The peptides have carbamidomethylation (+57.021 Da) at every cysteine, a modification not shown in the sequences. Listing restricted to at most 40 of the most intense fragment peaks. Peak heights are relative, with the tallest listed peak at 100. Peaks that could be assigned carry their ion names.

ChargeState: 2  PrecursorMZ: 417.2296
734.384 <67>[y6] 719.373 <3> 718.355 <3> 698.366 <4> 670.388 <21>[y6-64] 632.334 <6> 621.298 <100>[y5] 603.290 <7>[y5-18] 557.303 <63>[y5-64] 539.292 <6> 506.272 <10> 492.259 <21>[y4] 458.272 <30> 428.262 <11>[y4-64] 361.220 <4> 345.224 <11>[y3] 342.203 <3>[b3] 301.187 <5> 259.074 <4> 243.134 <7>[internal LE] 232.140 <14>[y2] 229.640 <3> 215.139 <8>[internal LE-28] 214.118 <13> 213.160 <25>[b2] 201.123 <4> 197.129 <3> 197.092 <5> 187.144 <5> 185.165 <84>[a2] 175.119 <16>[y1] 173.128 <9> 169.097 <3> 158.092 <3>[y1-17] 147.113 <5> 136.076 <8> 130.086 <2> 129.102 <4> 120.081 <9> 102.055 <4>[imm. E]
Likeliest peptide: VLEM(ox)IGR (confidence 0.99)
PTMs: oxidation on M4
Neutral mass: 832.445 Da

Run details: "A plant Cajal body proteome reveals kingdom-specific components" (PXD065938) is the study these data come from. Source species: Nicotiana benthamiana. The sample: material: leaf nuclear fractions and isolated Cajal bodies; extract: fluorescence-activated sorted nuclei and particles, crosslink reversed; method: label-free, Orbitrap Exploris 480, top20 HCD; pooled peak list. Enzyme: trypsin. Fragments with a clear isotope pattern were recalculated as singly charged ions.